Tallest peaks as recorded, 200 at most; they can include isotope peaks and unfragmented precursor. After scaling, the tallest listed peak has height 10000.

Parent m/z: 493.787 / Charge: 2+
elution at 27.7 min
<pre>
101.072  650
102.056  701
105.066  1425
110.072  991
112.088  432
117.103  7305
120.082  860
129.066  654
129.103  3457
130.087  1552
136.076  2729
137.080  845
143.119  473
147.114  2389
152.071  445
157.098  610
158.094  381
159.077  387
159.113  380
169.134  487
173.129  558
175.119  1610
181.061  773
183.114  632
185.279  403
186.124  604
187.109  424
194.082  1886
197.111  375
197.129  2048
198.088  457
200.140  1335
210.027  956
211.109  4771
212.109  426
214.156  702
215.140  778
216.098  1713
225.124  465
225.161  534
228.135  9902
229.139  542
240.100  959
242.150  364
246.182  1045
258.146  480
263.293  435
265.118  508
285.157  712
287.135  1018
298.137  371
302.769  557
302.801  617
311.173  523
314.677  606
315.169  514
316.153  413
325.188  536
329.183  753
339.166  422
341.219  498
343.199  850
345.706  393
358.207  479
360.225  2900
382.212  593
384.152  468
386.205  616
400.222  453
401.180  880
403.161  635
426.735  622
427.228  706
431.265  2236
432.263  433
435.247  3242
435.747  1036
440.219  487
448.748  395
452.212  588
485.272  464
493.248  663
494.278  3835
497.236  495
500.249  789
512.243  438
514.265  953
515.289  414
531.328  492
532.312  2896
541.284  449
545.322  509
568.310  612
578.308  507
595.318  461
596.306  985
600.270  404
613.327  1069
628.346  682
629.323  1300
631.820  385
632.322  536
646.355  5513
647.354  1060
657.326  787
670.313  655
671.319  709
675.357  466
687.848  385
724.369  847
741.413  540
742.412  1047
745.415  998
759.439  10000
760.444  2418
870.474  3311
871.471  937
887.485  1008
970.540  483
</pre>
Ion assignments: 147.114 is y1; 246.182 is y2; 360.225 is y3; 431.265 is y4; 532.312 is y5; 646.355 is y6; 759.439 is y7; 228.135 is b2; 341.219 is b3; 129.103 is y1-H2O; 130.087 is y1-NH3; 343.199 is y3-NH3; 515.289 is y5-NH3; 258.146 is y5-NH3^2+; 628.346 is y6-H2O; 629.323 is y6-NH3; 314.677 is y6-H2O^2+; 315.169 is y6-NH3^2+; 742.412 is y7-NH3; 870.474 is y8-NH3; 435.247 is y8-H2O^2+; 211.109 is b2-NH3; 724.369 is b7-NH3; 200.140 is a2; 485.272 is prec-NH3^2+; 198.088 is int NT-H2O; 214.156 is int QL-CO; 216.098 is int NT; 242.150 is int QL; 285.157 is int ANV; 287.135 is int NTA; 311.173 is int LNT-H2O; 329.183 is int LNT; 386.205 is int TANV; 400.222 is int LNTA; 401.180 is int NTAN; 101.072 is Imm-Q; 229.139 is b2 M+1; 435.747 is y8-H2O^2+ M+1; 647.354 is y6 M+1; 760.444 is y7 M+1; 871.471 is y8-NH3 M+1
Peptide call: VQLNTANVK (99%)
Modified residues: none; Molecular formula: C42H75N13O14; Share of listed intensity explained: 56%; Bond coverage: 7 of 8; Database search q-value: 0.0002; Source protein: Small ribosomal subunit protein mS31 (Mrps31, B0BN56); Observed mass: 985.559 Da

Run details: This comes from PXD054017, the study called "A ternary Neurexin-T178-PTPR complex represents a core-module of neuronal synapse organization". The study covers Mus musculus and Rattus norvegicus. Peptides were generated by digestion with trypsin. The peptide ions were fragmented by HCD.